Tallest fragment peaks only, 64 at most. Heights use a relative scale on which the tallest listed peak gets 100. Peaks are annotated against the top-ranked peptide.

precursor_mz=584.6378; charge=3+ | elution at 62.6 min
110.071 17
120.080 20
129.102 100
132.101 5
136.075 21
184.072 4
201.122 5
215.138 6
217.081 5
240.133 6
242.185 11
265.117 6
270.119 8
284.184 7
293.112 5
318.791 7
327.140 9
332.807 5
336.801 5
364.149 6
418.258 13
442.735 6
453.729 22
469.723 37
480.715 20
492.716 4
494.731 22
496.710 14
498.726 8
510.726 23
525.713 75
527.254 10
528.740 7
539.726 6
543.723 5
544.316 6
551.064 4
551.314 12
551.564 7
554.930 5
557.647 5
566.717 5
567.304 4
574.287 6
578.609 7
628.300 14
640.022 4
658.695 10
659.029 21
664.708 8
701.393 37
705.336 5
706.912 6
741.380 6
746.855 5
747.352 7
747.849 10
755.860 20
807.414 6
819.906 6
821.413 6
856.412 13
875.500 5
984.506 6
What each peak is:
ion	m/z
y2	270.12
y3	327.14
y5	527.25
y6	628.30
y7	741.38
y8	856.41
y9	984.51
y10++	574.29
y12++	705.34
y13++	755.86
y14++	819.91
b2	242.19
y13-H2O++	746.86
y13-NH3++	747.35
TDF internal	364.15
immonium H	110.07
immonium F	120.08
immonium Y	136.08
y13-NH3++ 13C	747.85
Possible peptides:
1. LKTDFYKDLTSLGHN - 99%
Mods: none | Molecular formula: C79H122N20O25 | Calculated monoisotopic mass: 1750.8890 Da | Backbone bonds with an ion: 11 of 14 | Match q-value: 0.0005 | From protein: Complement component C6 (C6, P13671) | Species: Homo sapiens | Neutral mass: 1750.892 Da | Residues whose order the peaks leave open: D4-F5, S11-L12, H14-N15

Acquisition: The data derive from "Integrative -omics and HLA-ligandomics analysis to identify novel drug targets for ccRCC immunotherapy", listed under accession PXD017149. The analysed material came from Homo sapiens. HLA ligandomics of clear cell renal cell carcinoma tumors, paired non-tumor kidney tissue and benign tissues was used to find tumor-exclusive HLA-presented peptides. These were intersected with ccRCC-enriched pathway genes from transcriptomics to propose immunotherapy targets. Sample conditions: material: tumor tissue; clinical group: clear cell renal cell carcinoma; extract: HLA class II peptides (Tü39 and L243 immunoprecipitation). These are peptides measured without any protease digest. Note that the data were acquired on LTQ Orbitrap with HCD fragmentation.